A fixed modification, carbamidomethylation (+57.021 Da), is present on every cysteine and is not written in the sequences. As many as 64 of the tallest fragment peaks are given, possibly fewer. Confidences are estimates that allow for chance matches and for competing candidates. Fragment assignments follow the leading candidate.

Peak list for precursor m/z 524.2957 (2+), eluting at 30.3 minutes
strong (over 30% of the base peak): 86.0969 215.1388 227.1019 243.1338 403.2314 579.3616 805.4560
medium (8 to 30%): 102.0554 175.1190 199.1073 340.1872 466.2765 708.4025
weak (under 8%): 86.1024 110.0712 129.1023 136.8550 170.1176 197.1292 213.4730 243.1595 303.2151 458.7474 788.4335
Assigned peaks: y1 +R (175.12), y2 +K (303.22), y3 +Y (466.28), y4 +I (579.36), y5 +E (708.40), y6 +P (805.46), y6(2+) (403.23), b2 +LE (243.13), b3 +P (340.19), y6-NH3 (788.43), y7-H2O(2+) (458.75), a2 (215.14), internal EP-CO (199.11), internal EP (227.10), Imm-L/I (86.10), Imm-E (102.06)
Best candidate: LEPEIYKR, 99%
PTMs: none
Elemental formula: C48H78N12O14
Theoretical neutral mass: 1046.5760 Da
Backbone bonds with an ion: 6 of 7
Observed mass: 1046.577 Da

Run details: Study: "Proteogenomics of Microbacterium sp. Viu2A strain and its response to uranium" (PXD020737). The sample is from Microbacterium sp. Sample conditions: strain: Viu2A. Protease used: trypsin. MS/MS acquired on Q Exactive HF.